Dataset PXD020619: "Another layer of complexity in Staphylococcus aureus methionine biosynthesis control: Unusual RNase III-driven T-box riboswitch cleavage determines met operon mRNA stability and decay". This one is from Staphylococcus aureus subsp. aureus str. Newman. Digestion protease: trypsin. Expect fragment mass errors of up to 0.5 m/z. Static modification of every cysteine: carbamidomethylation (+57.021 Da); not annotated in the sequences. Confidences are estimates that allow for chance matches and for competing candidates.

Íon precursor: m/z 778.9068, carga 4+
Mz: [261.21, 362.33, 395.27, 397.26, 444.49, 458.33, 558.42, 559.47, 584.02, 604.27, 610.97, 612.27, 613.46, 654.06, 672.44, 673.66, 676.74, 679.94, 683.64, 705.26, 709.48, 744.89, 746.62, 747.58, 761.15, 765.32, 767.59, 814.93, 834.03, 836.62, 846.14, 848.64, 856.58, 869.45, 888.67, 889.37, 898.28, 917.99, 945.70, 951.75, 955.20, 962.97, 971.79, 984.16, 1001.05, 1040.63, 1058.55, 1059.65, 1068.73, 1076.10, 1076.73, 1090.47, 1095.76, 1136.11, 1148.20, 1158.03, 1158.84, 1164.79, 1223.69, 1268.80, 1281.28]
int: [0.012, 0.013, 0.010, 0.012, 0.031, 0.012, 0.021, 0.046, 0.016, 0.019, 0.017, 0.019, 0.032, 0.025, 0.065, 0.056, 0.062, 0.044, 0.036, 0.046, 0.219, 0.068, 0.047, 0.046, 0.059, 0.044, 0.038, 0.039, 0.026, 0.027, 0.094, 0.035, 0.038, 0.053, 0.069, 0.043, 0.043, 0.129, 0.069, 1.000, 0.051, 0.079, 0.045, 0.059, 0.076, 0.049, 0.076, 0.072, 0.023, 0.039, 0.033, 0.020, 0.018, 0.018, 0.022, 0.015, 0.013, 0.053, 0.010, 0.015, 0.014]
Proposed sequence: LFTSESVTEGHPDKIADQVSDAILDAILK
Reliability: confident
Other candidates: none
Molecular formula: C137H222N34O48 | Calculated monoisotopic mass: 3111.5976 Da | Backbone bonds with an ion: 10 of 28 | Species: Staphylococcus aureus
Assignments: 951.75 is y27^3; 917.99 is y26^3; 846.14 is y24^3; 1058.55 is y10; 672.44 is y6; 1164.79 is b22^2; 1040.63 is y10-18; 559.47 is y5; 971.79 is y9; 767.59 is y7-18; 856.58 is y8; 444.49 is y4